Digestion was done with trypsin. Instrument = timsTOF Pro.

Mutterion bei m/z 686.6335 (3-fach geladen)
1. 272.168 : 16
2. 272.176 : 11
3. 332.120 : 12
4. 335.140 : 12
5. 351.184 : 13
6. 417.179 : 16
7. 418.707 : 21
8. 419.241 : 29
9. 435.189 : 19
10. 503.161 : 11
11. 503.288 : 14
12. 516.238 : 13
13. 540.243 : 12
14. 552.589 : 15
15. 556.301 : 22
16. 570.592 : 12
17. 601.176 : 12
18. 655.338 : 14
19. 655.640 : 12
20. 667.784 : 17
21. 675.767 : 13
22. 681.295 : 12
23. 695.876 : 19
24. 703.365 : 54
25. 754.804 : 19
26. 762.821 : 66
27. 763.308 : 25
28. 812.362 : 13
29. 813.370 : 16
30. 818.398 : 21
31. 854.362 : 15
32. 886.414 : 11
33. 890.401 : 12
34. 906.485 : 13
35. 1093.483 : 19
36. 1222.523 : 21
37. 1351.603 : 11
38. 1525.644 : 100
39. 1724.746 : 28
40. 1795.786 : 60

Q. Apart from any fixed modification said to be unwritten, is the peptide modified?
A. Yes, as follows: propionamide on C6 and propionamide on C9.

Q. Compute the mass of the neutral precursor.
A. Take the m/z, subtract 1.00728, multiply what remains by 3, and you get 2056.879 Da.

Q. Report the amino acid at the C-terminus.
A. Arginine, written R.

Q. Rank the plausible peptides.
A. DFATVC[Propionamide]QEC[Propionamide]TDFHFPR 0.99

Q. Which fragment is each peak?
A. {"y(2)": 272.176, "b(4)-H2O": 417.179, "y(3)": 419.241, "b(4)": 435.189, "b(5)-H2O": 516.238, "y(4)": 556.301, "y(5)": 703.365, "y(11)++": 762.821, "y(12)++": 812.362, "y(6)": 818.398, "y(13)-NH3++": 854.362, "y(8)": 1093.483, "y(9)": 1222.523, "y(13)": 1724.746, "y(14)": 1795.786}

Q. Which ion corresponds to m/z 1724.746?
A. m/z 1724.746 is due to y(13), that is, the last 13 residues (TVCQECTDFHFPR), charge 1+.

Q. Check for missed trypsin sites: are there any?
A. None.

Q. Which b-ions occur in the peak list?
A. b4.

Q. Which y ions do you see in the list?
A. y2, y3, y4, y5, y6, y8, y9, y11, y12, y13 and y14.